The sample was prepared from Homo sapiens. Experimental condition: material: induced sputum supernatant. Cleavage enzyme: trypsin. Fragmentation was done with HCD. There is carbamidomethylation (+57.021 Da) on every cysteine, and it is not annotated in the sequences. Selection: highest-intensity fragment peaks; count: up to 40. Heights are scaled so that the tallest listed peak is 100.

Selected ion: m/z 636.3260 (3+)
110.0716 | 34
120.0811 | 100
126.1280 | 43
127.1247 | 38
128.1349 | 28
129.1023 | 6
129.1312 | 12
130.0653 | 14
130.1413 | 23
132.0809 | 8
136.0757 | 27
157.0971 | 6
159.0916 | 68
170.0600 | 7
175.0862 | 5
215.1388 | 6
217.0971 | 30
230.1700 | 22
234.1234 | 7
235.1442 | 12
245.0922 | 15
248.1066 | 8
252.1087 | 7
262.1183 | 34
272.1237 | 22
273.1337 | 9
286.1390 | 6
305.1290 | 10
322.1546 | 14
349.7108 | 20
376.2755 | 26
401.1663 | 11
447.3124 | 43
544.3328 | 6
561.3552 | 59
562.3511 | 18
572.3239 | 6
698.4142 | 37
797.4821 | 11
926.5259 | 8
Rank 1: FNWYVDGVEVHNAKTK
Est. probability: 0.60
Runners-up: n/a
Precursor neutral mass: 1905.956 Da
Fragment assignments: 110.0716 [immonium H]; 120.0811 [immonium F]; 129.1023 [y(1)-H2O]; 136.0757 [immonium Y]; 159.0916 [immonium W]; 234.1234 [a(2)]; 245.0922 [b(2)-NH3]; 262.1183 [b(2)]; 272.1237 [internal VDG]; 286.1390 [internal GVE]; 401.1663 [internal DGVE]